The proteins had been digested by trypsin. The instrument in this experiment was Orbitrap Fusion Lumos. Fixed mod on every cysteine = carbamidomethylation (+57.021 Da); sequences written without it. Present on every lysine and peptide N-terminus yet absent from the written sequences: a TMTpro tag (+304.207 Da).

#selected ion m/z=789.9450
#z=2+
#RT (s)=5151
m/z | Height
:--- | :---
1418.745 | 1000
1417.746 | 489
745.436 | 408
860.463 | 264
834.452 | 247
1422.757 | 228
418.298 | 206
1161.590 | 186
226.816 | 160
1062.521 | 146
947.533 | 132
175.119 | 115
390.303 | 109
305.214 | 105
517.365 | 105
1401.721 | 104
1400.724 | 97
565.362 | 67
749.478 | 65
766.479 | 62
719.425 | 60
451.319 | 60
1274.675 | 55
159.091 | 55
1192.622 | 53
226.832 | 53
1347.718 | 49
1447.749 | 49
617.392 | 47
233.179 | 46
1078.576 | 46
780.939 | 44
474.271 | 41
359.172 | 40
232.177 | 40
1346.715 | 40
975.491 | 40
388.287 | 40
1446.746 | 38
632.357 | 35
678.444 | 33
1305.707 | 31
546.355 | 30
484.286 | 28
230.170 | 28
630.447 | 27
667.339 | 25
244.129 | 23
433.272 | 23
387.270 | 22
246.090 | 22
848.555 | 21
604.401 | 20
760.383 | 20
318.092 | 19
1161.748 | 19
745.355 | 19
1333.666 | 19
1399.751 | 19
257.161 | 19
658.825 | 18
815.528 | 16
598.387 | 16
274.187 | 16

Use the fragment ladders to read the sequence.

Given a precursor m/z of 789.9450 and a charge of 2+, the neutral mass equals 1577.875 Da.

y ladder from the C-terminus, baseline water + proton = 19.018:
y1 175.119: +156.101 = R
y2 274.187: +99.068 = V
y3 387.270: +113.083 = L/I
y5 632.357: +245.087 = a gap that fits M + N (order open)
y6 745.436: +113.079 = L/I
y7 860.463: +115.027 = D
y8 975.491: +115.028 = D
y9 1062.521: +87.030 = S
y10 1161.590: +99.069 = V
From the final y ion to the full peptide (MH+): 417.29 = L/I with the terminal +304.21

b ladder from the N-terminus, baseline proton = 1.007:
b1 418.298: +417.291 = L/I with the terminal +304.21
b2 517.365: +99.067 = V
b3 604.401: +87.036 = S
b4 719.425: +115.024 = D
b5 834.452: +115.027 = D
b6 947.533: +113.081 = L/I
b7 1078.576: +131.043 = M
b8 1192.622: +114.046 = N
b9 1305.707: +113.085 = L/I
MH+ - H2O - last b ion: 255.17 = a gap that fits R + V (order open)

The spectrum matches LVSDDIMNLVR, whose calculated mass is 1577.877 Da. The steps do not tell L from I, so the letters chosen there are not shown by the ladders.

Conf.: 99%
Peak annotations:
y1 +R 175.119
y2 +V 274.187
y3 +L 387.270
y5 +MN 632.357
y6 +I 745.436
y7 +D 860.463
y8 +D 975.491
y9 +S 1062.521
y10 +V 1161.590
b1 +L 418.298
b2 +V 517.365
b3 +S 604.401
b4 +D 719.425
b5 +D 834.452
b6 +I 947.533
b7 +M 1078.576
b8 +N 1192.622
b9 +L 1305.707
y2-NH3 257.161
y4-NH3 484.286
a1 390.303
prec-H2O²⁺ 780.939
internal MN 246.090
internal SDD 318.092
internal IMN 359.172
intact tag 305.214
Probably co-isolated: QLAEDPFNNWVALNK/3 at m/z 789.77, with y1 451.319, b2 546.355, y2 565.362, b3 617.392, y3 678.444, y4 749.478, y5 848.555, b9 1333.666